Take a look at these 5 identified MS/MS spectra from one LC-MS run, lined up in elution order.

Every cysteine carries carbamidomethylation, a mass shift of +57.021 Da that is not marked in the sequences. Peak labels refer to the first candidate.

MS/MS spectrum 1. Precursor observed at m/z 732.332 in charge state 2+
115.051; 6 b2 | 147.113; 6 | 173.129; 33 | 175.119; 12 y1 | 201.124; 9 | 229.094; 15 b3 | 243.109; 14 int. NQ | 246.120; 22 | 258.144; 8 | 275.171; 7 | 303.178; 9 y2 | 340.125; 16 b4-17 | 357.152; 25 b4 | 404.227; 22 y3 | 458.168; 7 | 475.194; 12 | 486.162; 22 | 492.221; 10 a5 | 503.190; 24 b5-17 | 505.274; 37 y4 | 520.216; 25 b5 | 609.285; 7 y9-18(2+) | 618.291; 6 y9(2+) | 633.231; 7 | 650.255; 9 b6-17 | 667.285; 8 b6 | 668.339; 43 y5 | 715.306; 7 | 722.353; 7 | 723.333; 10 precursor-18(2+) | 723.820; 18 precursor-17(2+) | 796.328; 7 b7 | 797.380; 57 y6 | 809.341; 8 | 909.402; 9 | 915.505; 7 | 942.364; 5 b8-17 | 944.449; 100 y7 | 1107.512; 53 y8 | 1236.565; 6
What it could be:
1. GGNQYFEYTTQR [almost certain]
Theoretical neutral mass: 1462.6477 Da; Explained intensity: 75%; Measured neutral mass: 1462.649 Da

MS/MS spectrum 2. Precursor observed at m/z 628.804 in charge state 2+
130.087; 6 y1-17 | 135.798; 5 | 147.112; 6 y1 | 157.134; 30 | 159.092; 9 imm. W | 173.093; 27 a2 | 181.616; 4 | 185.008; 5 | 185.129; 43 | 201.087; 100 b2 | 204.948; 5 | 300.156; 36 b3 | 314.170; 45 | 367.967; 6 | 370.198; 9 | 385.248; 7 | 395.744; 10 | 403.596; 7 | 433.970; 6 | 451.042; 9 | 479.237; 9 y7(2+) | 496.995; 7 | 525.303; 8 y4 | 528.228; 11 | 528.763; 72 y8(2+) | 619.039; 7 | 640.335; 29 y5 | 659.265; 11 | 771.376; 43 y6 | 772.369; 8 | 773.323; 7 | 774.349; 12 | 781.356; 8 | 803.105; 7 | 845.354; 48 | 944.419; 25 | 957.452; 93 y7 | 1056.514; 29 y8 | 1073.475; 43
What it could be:
1. AEVWMDSYKK [almost certain]
Theoretical neutral mass: 1255.5907 Da; Explained intensity: 55%; Measured neutral mass: 1255.593 Da

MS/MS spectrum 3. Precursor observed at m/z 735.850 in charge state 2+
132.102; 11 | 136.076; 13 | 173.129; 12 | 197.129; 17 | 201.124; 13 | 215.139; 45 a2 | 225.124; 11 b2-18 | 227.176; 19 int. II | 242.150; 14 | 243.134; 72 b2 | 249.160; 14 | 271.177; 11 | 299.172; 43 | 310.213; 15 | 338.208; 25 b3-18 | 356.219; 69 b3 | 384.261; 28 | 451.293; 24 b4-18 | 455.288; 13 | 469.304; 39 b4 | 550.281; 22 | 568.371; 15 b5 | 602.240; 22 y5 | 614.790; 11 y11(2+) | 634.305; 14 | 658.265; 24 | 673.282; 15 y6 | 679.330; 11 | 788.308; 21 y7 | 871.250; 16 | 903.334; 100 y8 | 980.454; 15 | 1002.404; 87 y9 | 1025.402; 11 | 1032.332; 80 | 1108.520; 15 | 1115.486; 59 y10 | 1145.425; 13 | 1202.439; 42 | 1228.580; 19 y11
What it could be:
1. EIILVDDASTEEH [almost certain]
Theoretical neutral mass: 1469.6886 Da; Explained intensity: 58%; Measured neutral mass: 1469.685 Da

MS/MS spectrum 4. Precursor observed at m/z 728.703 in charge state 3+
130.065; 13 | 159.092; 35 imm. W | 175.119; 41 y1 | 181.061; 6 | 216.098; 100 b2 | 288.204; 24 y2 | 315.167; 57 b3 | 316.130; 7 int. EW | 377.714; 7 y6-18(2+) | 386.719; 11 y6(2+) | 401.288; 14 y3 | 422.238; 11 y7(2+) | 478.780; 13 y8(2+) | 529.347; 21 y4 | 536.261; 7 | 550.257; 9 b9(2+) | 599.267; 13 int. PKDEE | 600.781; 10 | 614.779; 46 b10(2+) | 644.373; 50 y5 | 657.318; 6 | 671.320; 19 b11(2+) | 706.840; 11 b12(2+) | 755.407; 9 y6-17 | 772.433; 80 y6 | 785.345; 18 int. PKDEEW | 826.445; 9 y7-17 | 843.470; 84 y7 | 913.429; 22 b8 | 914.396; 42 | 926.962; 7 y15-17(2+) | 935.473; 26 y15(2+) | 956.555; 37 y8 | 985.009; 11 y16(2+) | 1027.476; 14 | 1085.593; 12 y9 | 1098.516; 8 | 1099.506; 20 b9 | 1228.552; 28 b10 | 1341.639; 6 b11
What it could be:
1. SQVPKDEEWELAQDQLIR [almost certain]
Theoretical neutral mass: 2183.0859 Da; Explained intensity: 89%; Measured neutral mass: 2183.087 Da

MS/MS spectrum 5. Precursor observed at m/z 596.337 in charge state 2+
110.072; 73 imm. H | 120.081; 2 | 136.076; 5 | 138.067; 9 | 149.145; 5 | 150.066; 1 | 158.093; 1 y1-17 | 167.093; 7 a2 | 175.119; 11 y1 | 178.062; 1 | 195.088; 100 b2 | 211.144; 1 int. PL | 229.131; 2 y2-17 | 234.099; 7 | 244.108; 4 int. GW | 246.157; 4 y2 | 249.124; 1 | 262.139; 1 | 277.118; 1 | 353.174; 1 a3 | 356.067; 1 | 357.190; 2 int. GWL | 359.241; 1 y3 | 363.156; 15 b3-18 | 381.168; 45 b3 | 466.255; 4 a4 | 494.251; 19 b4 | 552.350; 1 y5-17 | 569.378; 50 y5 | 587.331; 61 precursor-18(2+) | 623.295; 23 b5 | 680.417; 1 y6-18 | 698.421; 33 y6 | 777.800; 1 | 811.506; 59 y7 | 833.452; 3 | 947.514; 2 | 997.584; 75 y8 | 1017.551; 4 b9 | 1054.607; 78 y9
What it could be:
1. HGWLEPLLAR [almost certain]
Theoretical neutral mass: 1190.6560 Da; Explained intensity: 94%; Measured neutral mass: 1190.659 Da

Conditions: This one is from Homo sapiens. Fragmentation mode: HCD.